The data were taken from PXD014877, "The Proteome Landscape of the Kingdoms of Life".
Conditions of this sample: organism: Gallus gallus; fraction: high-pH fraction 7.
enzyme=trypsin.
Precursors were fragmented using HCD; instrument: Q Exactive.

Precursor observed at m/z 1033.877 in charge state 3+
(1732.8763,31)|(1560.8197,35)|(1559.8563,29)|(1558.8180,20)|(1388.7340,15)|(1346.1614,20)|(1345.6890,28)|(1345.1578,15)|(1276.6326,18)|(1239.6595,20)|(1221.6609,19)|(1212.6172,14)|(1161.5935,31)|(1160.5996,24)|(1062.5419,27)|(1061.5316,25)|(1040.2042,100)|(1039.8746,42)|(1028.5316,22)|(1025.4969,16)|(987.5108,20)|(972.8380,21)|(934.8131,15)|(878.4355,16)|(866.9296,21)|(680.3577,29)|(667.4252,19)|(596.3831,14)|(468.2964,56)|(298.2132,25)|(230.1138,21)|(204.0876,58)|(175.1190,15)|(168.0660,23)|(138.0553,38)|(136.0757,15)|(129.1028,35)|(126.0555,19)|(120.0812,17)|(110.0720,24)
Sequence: IAILHENFTTVKPDDAYEDFIAKPPVR (90%)
Chemical formula: C143H219N35O42 | Intensity explained: 32% | Bonds covered: 9 of 26 | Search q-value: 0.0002 | Observed mass: 3098.609 Da | Residues whose order the peaks leave open: I1-I3, E6-V11, P13-I21, P24-V26
Annotated peaks:
175.1190 y_1
468.2964 y_4
596.3831 y_5
667.4252 y_6
1732.8763 y_15
866.9296 y_15^2
1276.6326 y_22^2
1345.1578 y_23^2
934.8131 y_24^3
298.2132 b_3
1239.6595 b_11
1388.7340 y_12-17
1221.6609 b_11-18
110.0720 Imm-H
120.0812 Imm-F
136.0757 Imm-Y